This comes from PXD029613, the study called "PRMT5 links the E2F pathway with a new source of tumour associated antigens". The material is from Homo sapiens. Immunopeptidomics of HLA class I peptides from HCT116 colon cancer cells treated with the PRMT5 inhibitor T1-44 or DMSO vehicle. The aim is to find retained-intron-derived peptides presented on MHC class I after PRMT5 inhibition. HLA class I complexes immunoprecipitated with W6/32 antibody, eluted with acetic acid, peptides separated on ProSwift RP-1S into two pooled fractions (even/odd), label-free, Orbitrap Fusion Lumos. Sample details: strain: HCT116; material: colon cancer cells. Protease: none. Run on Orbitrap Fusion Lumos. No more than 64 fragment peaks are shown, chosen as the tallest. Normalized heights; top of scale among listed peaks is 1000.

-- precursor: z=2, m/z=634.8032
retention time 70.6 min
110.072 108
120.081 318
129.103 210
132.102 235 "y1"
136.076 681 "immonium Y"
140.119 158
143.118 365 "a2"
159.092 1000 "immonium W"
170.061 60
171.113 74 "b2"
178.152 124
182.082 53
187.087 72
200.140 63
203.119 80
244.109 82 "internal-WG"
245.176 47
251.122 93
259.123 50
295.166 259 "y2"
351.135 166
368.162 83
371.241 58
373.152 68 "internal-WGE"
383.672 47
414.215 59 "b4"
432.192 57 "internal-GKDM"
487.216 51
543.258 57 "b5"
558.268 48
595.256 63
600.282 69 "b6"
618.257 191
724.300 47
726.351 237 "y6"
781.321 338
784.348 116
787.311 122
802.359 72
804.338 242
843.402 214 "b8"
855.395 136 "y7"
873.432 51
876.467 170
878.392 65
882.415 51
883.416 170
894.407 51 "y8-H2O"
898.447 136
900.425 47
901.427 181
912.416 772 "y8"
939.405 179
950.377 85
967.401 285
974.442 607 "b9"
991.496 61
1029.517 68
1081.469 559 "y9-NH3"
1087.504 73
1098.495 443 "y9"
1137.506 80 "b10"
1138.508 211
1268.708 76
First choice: GIWGEGKDMYL (prob. 99%)
PTMs: none
Mass error: +0.9 ppm
Share of listed intensity explained: 55%
Protein: Amyloid beta precursor protein binding family B member 2 (APBB2, Q92870)
Taxon: Homo sapiens
Measured neutral mass: 1267.592 Da
Stretches of unproven order: G1-I2, K7-D8